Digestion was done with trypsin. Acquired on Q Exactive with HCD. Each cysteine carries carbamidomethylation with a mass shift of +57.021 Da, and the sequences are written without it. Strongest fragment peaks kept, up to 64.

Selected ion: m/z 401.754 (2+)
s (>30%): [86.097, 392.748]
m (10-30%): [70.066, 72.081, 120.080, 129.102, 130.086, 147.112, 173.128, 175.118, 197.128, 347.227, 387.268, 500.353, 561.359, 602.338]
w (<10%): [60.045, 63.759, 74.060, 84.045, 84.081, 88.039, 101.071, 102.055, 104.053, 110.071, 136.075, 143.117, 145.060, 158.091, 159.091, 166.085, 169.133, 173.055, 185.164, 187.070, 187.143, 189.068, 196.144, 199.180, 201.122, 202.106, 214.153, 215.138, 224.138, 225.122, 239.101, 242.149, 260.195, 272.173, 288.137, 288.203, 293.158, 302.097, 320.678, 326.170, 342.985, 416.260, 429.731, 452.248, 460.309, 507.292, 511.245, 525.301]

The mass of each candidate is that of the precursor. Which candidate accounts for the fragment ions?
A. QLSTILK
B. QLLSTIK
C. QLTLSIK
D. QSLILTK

(C)
Matched b and y ion counts: 4 for A, 4 for B, 6 for C and 1 for D.

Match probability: 0.99
Identified fragments: 60.045 Imm-S, 74.060 Imm-T, 84.045 Imm-Q-NH3, 84.081 Imm-K-NH3, 86.097 Imm-L/I, 101.071 a1, 129.102 y1-H2O, 130.086 y1-NH3, 147.112 y1, 214.153 a2, 224.138 b2-H2O, 225.122 b2-NH3, 242.149 b2, 260.195 y2, 326.170 b3-NH3, 347.227 y3, 392.748 prec-H2O^2, 460.309 y4, 525.301 b5-H2O, 561.359 y5